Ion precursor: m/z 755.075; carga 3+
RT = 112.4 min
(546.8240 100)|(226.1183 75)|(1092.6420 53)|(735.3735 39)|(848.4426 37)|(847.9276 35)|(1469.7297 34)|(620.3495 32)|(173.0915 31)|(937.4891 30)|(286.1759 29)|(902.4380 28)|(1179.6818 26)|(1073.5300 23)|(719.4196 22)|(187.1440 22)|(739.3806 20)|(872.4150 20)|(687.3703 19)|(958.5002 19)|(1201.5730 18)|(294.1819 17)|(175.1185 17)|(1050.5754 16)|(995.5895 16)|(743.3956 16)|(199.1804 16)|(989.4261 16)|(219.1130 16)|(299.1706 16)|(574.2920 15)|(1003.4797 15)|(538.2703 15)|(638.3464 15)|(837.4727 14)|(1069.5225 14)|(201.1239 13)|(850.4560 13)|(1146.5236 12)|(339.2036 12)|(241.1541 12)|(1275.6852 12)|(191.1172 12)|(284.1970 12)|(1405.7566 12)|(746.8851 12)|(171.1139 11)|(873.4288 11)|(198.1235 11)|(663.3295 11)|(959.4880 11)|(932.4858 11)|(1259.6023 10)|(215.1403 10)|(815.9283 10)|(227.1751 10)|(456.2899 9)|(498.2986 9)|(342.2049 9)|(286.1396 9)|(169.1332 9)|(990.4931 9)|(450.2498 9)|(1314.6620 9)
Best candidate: TAILGLPQPLLEVNEHPM[+15.9949]FK
Posterior probability: 0.90
Modifications: oxidation on M18
Formula: C104H167N25O29S
Share of listed intensity explained: 19%
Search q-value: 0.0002
Observed mass: 2262.203 Da
Order not shown by the fragments: T1-A2, L4-G5, P7-Q8, P9-L10, E12-H16, P17-M18, F19-K20
Fragment matches: y2 at 294.1819, y4 at 538.2703, y9 at 1146.5236, y10 at 1259.6023, y12 at 1469.7297, y12++ at 735.3735, y14++ at 847.9276, b2 at 173.0915, b3 at 286.1759, b5 at 456.2899, y14-CH4SO++ at 815.9283
Looks chimeric with: MQAQAMAEGAPQLSMVGLFQR [z=3] - y1 at 175.1185, y5 at 620.3495, y6 at 719.4196, y7 at 850.4560, y8 at 937.4891, y9 at 1050.5754, y11 at 1275.6852

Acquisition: Sample: Cricetulus griseus. Cells were lysed in RIPA buffer with sonication, then digested with trypsin by semi-automated SP3. Peptides were separated by nano C18 reversed-phase LC with a 150 min gradient and analysed by Orbitrap DDA (top 20 HCD) in positive mode. The sample: strain: CHO-K1 (monoclonal antibody producing); material: cells; medium: SFM-II; treatment: temperature shift to 31 °C. Enzyme used for proteolysis: trypsin. Instrument = Orbitrap Eclipse; fragmentation = HCD.